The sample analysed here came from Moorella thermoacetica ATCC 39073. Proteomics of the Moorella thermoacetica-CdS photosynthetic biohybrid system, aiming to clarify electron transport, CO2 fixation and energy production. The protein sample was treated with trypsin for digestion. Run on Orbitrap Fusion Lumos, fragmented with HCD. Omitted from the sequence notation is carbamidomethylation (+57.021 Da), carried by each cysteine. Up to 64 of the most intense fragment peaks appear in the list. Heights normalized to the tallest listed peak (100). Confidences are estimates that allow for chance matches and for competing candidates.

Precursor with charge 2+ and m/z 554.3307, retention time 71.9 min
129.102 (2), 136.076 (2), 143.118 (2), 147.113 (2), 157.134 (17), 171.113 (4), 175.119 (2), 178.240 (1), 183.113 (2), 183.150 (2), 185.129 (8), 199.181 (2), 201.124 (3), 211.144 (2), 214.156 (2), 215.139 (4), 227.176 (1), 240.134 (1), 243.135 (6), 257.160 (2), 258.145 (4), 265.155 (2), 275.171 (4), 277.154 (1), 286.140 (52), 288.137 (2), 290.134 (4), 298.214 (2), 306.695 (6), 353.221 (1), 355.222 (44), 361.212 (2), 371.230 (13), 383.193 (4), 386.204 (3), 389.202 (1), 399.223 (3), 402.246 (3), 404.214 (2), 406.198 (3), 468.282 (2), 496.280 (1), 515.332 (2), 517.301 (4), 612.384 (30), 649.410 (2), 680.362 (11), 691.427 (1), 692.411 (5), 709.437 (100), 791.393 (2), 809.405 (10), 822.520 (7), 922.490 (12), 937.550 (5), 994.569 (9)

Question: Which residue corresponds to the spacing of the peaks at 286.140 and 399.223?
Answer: The gap equals 113.083 and corresponds to leucine or isoleucine (L/I), which has a residue mass of 113.084.

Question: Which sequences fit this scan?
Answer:
* LGDLPPILNR (confidence 99%)

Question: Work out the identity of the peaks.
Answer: 143.118 -> a2; 171.113 -> b2; 175.119 -> y1; 183.150 -> int(LP-CO); 199.181 -> int(IL-CO); 211.144 -> int(LP); 227.176 -> int(IL); 258.145 -> a3; 286.140 -> b3; 306.695 -> y5²⁺; 355.222 -> y6²⁺; 371.230 -> a4; 383.193 -> int(GDLP); 399.223 -> b4; 402.246 -> y3; 468.282 -> a5; 496.280 -> b5; 515.332 -> y4; 612.384 -> y5; 692.411 -> y6-NH3; 709.437 -> y6; 822.520 -> y7; 937.550 -> y8; 994.569 -> y9